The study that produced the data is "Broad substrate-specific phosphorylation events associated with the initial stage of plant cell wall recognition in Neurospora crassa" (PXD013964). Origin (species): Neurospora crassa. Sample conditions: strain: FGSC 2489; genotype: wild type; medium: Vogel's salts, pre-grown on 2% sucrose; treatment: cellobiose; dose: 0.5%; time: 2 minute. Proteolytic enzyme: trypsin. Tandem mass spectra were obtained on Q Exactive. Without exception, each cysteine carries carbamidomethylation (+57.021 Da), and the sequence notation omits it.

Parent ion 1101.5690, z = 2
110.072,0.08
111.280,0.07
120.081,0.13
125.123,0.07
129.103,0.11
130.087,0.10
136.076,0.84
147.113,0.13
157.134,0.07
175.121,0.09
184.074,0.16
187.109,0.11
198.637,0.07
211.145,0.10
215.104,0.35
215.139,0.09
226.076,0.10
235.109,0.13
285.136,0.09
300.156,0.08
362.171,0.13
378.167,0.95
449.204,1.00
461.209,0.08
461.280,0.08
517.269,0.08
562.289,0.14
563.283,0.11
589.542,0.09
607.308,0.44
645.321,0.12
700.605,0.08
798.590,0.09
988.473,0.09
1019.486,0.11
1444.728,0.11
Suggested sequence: DVYALLTLFFHQFPEYAK
Confidence: 0.90
Modifications: none
Elemental formula: C109H152N22O27
Calculated mass: 2201.1197 Da
Mass error: +1.7 ppm
Precursor neutral mass: 2201.123 Da
Marked peaks:
110.072,0.08 <immonium H>
111.280,0.07 <none>
120.081,0.13 <immonium F>
125.123,0.07 <none>
129.103,0.11 <y1-H2O>
130.087,0.10 <y1-NH3>
136.076,0.84 <immonium Y>
147.113,0.13 <y1>
157.134,0.07 <none>
175.121,0.09 <none>
184.074,0.16 <none>
187.109,0.11 <a2>
198.637,0.07 <none>
211.145,0.10 <none>
215.104,0.35 <b2>
215.139,0.09 <int LT>
226.076,0.10 <none>
235.109,0.13 <int YA>
285.136,0.09 <int FH>
300.156,0.08 <none>
362.171,0.13 <none>
378.167,0.95 <b3>
449.204,1.00 <b4>
461.209,0.08 <none>
461.280,0.08 <int YALL>
517.269,0.08 <none>
562.289,0.14 <b5>
563.283,0.11 <none>
589.542,0.09 <none>
607.308,0.44 <y5>
645.321,0.12 <none>
700.605,0.08 <none>
798.590,0.09 <none>
988.473,0.09 <none>
1019.486,0.11 <none>
1444.728,0.11 <none>